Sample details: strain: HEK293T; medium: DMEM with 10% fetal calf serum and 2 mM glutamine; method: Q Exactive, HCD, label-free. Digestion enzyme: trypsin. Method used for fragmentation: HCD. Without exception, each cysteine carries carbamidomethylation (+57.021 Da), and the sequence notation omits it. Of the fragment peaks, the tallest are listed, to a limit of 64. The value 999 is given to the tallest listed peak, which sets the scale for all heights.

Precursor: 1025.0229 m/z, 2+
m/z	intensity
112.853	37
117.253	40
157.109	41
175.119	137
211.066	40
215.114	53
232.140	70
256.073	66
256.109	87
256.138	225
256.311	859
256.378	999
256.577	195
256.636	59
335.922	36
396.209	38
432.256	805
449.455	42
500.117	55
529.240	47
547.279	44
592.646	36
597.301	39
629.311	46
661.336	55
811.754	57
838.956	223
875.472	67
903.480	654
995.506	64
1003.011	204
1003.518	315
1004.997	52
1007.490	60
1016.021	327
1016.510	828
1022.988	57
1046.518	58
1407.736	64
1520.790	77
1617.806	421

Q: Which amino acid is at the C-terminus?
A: Arginine (R).

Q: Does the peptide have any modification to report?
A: No, nothing to report.

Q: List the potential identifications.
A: GGEERLYLQQTLNDTVGR, confident

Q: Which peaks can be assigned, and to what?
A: y1 at 175.119, y2 at 232.140, y4 at 432.256, y5 at 547.279, y6 at 661.336, y8 at 875.472, y9 at 1003.518, y12 at 1407.736, y13 at 1520.790, y14++ at 838.956, y15++ at 903.480, b5 at 529.240, b9 at 1046.518, b14 at 1617.806, y1-H2O at 157.109, y2-NH3 at 215.114, b11-H2O++ at 629.311, prec-H2O++ at 1016.021, prec-NH3++ at 1016.510